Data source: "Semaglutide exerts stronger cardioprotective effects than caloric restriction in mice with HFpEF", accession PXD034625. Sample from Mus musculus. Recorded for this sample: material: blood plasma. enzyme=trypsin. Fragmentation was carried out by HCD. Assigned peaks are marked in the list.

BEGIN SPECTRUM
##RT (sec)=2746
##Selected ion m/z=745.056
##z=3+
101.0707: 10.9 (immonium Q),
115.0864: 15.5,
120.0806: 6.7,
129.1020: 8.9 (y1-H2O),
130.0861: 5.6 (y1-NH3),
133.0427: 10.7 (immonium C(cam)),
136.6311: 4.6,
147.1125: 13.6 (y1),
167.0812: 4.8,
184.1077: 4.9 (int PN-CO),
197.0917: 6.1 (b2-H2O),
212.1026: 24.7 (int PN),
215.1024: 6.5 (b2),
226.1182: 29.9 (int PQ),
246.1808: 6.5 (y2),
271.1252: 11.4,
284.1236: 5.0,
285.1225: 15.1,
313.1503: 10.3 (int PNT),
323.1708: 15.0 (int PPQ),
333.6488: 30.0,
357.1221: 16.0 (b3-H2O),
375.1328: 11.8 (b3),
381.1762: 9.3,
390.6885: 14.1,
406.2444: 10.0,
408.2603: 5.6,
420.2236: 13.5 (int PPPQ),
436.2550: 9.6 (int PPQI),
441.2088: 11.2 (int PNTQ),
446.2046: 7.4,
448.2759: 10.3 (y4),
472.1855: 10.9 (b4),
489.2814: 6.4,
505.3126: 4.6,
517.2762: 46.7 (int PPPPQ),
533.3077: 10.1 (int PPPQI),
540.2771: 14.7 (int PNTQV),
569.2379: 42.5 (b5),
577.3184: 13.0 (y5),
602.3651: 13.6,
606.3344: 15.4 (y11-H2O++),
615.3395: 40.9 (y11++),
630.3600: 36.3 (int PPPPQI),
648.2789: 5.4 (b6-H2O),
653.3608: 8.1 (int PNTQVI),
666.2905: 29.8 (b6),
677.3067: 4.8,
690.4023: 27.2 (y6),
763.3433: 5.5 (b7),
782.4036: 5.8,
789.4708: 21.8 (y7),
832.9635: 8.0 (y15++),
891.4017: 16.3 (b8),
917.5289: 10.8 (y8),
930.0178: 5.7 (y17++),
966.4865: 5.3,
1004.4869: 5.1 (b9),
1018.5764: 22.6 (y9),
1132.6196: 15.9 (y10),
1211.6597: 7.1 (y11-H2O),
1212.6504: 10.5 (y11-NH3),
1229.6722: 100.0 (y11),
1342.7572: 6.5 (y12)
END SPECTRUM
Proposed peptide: [Delta:H(2)C(2)]-TSC[Carbamidomethyl]PPPPQIPNTQVIETTVK
P(correct): 0.85
Mods: an acetaldehyde adduct on the N-terminus and carbamidomethylation on C3 | Calculated mass: 2232.1460 Da | Share of listed intensity explained: 81% | Bonds covered: 17 of 19 | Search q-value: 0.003 | From protein: Complement factor H (Cfh, P06909) | Residues: 806-825 | Order not fixed by the main ion series: T1-S2